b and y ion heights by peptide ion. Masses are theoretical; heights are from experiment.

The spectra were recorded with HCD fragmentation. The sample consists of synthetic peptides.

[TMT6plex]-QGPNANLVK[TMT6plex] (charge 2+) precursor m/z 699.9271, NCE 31
358.229 -- 889 "b1" / 376.276 -- 889 "y1" / 415.250 -- 333 "b2" / 475.344 -- 333 "y2" / 588.428 -- 111 "y3" / 626.346 -- 222 "b4" / 697.383 -- 111 "b5" / 702.471 -- 222 "y4" / 773.508 -- 222 "y5" / 811.426 -- 222 "b6"
924.510 -- 333 "b7" / 984.604 -- 333 "y7" / 1023.578 -- 556 "b8" / 1041.625 -- 1000 "y8"

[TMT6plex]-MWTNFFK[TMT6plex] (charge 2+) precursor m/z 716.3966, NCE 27
361.211 -- 1000 "b1" / 376.276 -- 440 "y1" / 523.344 -- 360 "y2" / 547.290 -- 520 "b2" / 648.338 -- 300 "b3" / 670.413 -- 230 "y3" / 762.381 -- 210 "b4" / 784.456 -- 330 "y4" / 885.503 -- 470 "y5" / 909.449 -- 260 "b5"
1056.517 -- 160 "b6" / 1071.583 -- 580 "y6"

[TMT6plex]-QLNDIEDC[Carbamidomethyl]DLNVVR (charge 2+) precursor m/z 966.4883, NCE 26
175.119 -- 350 "y1" / 274.187 -- 60 "y2" / 358.229 -- 500 "b1" / 373.256 -- 40 "y3" / 471.313 -- 310 "b2" / 487.299 -- 70 "y4" / 585.356 -- 150 "b3" / 600.383 -- 1000 "y5" / 700.383 -- 900 "b4" / 715.410 -- 40 "y6"
813.467 -- 240 "b5" / 875.440 -- 810 "y7" / 942.509 -- 290 "b6" / 990.467 -- 210 "y8" / 1057.536 -- 660 "b7" / 1119.510 -- 160 "y9" / 1217.567 -- 50 "b8" / 1232.594 -- 620 "y10" / 1332.594 -- 610 "b9" / 1347.621 -- 110 "y11"
1445.678 -- 90 "b10" / 1461.664 -- 200 "y12" / 1574.748 -- 250 "y13" / 1658.789 -- 60 "b12" / 1757.858 -- 100 "b13"

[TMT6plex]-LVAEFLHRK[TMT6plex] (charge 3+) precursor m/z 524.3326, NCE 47
266.692 -- 60 "y2^2+" / 335.222 -- 70 "y3^2+" / 343.254 -- 700 "b1" / 376.276 -- 890 "y1" / 391.764 -- 20 "y4^2+" / 442.323 -- 600 "b2" / 465.298 -- 130 "y5^2+" / 513.360 -- 550 "b3" / 529.819 -- 60 "y6^2+" / 532.377 -- 50 "y2"
565.338 -- 70 "y7^2+" / 614.872 -- 110 "y8^2+" / 642.402 -- 1000 "b4" / 669.436 -- 50 "y3" / 782.520 -- 20 "y4" / 789.471 -- 370 "b5" / 902.555 -- 100 "b6" / 929.588 -- 50 "y5" / 1039.614 -- 50 "b7" / 1058.631 -- 90 "y6"
1129.668 -- 80 "y7" / 1228.736 -- 50 "y8"